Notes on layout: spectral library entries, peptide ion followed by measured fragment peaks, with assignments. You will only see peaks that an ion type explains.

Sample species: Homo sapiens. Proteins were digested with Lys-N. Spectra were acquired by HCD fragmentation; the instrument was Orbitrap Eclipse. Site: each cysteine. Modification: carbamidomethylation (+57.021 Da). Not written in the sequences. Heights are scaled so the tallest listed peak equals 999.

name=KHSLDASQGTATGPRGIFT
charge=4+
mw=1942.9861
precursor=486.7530
  Ion m/z Abundance assignment
  120.066       524       y1+
  120.081       999 F immonium
  159.076        56   int. AS
  173.091        45   int. TA
  216.096        39   int. SQ
  249.124        61   y2-H2O+
  266.160        74       b2+
  267.133        60       y2+
  326.674        39      b6++
  353.192        32       b3+
  365.208        34  y7-H2O++
  415.731        32  y8-H2O++
  425.211        54  b8-H2O++
  462.728        45      b9++
  504.246        68 b10-H2O++
  513.250        35     b10++
  530.283        30 y11-H2O++
  581.302        69       b5+
  634.327        39   b6-H2O+
  652.346        83       b6+
  690.380        53       y6+
  721.363        44   b7-H2O+
  729.398        78   y7-H2O+
  739.375        66       b7+
  747.407        49       y7+
  773.896        38 b16-H2O++
  774.387        40 b16-NH3++
  782.894        94     b16++
  830.442        42   y8-H2O+
  839.443        79     b17++
  867.425        38       b8+
END
ID confidence: secure